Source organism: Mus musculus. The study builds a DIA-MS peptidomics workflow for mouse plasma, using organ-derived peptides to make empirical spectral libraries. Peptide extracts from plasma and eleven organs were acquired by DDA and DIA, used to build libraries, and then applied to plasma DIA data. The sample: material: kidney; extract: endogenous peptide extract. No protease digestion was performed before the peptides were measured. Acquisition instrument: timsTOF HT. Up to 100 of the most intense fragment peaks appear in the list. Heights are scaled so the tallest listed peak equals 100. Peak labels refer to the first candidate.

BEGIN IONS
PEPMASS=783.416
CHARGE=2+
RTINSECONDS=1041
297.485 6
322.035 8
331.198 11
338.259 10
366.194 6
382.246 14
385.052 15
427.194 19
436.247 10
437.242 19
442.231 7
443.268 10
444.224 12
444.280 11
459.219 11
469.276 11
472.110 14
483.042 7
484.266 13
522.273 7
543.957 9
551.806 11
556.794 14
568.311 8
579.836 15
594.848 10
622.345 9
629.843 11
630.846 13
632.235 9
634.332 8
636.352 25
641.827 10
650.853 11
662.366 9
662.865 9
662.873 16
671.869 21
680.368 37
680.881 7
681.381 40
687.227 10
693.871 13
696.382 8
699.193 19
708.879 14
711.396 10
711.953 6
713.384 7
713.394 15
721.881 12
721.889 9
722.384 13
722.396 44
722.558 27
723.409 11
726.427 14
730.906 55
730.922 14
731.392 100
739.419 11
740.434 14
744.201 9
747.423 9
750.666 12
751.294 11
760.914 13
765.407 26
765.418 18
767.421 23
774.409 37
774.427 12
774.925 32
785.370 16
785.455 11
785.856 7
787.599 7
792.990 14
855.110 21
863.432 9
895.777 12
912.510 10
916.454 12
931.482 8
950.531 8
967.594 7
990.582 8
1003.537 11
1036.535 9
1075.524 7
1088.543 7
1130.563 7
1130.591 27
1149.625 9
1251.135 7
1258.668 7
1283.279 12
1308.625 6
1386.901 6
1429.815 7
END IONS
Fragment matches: 436.247 = y4 | 636.352 = y6 | 711.396 = y14++ | 427.194 = b6 | 696.382 = b8 | 767.421 = b9 | 1130.591 = b12 | 1258.668 = b13 | 629.843 = b13++ | 680.368 = b14++ | 730.906 = b15++ | 731.392 = y15-NH3++ | 522.273 = b7-H2O | 556.794 = b12-H2O++ | 671.869 = b14-NH3++ | 721.889 = b15-H2O++ | 722.384 = b15-NH3++ | 739.419 = a9 | 774.409 = precursor-H2O++ | 331.198 = int. KTT | 444.280 = int. IKTT
Leading candidate: SGGPGALRAYSIKTTS (99%)
PTMs: none
Elemental formula: C67H112N20O23
Calculated mass: 1564.8209 Da
Cleavages seen: 9 of 15
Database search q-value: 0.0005
Neutral mass: 1564.817 Da